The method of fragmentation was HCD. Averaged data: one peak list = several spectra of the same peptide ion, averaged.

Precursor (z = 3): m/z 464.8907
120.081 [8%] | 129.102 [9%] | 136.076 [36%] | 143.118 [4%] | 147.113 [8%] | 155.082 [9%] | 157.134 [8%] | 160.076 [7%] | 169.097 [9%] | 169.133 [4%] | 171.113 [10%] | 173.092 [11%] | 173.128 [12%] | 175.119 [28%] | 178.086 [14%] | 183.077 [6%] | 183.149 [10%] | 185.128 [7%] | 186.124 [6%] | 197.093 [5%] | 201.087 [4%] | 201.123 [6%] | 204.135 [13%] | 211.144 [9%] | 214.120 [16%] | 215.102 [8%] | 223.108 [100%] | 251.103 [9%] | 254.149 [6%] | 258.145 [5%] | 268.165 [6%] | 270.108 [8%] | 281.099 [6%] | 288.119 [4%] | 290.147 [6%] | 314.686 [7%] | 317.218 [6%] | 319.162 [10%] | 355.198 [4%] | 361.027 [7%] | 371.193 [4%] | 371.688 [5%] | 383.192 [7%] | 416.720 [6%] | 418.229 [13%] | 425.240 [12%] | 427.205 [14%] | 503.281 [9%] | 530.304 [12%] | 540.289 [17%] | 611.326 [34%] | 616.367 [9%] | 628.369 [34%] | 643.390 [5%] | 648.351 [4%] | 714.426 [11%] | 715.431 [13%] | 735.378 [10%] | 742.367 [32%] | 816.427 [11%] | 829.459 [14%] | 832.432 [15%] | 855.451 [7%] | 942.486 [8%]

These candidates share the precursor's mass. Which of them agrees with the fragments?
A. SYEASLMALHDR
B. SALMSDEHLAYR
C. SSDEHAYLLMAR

A - SYEASLMALHDR.

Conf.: 99%
Peak annotations:
223.108: a2
136.076: imm. Y
611.326: y5
742.367: y6
175.119: y1
540.289: y4
427.205: y3
251.103: b2
270.108: EAS-H2O internal
942.486: y8
855.451: y7
290.147: y2
371.688: y6²⁺
288.119: EAS internal